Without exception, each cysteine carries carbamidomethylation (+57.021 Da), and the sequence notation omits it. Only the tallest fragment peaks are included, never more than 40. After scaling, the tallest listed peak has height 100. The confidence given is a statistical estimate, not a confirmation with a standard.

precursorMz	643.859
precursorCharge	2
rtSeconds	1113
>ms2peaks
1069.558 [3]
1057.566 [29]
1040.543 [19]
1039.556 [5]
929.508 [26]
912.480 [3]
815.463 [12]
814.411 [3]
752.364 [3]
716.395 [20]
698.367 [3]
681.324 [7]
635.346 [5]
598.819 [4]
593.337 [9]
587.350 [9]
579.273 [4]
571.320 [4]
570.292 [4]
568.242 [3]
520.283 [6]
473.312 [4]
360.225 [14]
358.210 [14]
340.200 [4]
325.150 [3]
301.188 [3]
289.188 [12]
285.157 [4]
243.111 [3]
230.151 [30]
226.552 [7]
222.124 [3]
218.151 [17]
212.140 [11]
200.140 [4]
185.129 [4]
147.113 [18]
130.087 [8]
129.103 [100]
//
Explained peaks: 147.113 (y1 +K); 218.151 (y2 +A); 289.188 (y3 +A); 360.225 (y4 +A); 473.312 (y5 +I); 587.350 (y6 +N); 716.395 (y7 +E); 815.463 (y8 +V); 929.508 (y9 +N); 1057.566 (y10 +Q); 593.337 (y11++ +K); 230.151 (b2 +TK); 358.210 (b3 +Q); 571.320 (b5 +NV); 814.411 (b7 +EN); 1069.558 (b10 +IAA); 129.103 (y1-H2O); 130.087 (y1-NH3); 200.140 (y2-H2O); 912.480 (y9-NH3); 1039.556 (y10-H2O); 1040.543 (y10-NH3); 520.283 (y10-H2O++); 212.140 (b2-H2O); 340.200 (b3-H2O); 635.346 (precursor-NH3++); 185.129 (internal IA); 243.111 (internal QN)
Candidate sequences:
  TKQNVENIAAAK | secure, 99%
Molecular formula: C54H95N17O19
Monoisotopic mass: 1285.6990 Da
Intensity explained: 89%
Cleavages seen: 11 of 11
Source protein: UDP-N-acetylmuramoylalanine--D-glutamate ligase (murD, H9UEN3)
Position in protein: 247-258
Observed mass: 1285.703 Da
Order taken from the database: none

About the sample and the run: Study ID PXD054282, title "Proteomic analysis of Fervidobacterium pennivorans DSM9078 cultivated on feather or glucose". The analysed material came from Fervidobacterium pennivorans DSM 9078. Sample details: strain: DSM 9078; genome: CP003260. The peptides result from digestion with trypsin. Mass spectrometer: Orbitrap Exploris 480.